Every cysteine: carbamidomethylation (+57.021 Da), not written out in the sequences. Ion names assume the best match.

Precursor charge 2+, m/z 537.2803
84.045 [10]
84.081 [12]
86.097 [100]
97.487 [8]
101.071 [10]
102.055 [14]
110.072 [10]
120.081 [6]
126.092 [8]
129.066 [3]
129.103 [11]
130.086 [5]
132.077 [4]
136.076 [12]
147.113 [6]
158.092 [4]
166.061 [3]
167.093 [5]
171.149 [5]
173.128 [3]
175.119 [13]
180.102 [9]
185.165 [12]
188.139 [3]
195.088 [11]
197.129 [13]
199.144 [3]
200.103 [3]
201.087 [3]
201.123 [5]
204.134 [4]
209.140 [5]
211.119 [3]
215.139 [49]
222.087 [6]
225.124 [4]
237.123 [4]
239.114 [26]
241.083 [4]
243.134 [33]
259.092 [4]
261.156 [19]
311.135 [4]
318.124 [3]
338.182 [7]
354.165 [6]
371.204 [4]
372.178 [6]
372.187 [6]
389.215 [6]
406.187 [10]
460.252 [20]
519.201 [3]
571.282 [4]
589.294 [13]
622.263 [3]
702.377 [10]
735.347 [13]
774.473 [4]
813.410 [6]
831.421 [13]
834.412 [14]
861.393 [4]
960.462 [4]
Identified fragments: none made
Sequences that fit: unidentified
Neutral mass: 1072.546 Da

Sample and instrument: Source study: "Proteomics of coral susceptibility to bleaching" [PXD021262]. Protease used: trypsin. Spectra from Q Exactive, fragmentation method HCD.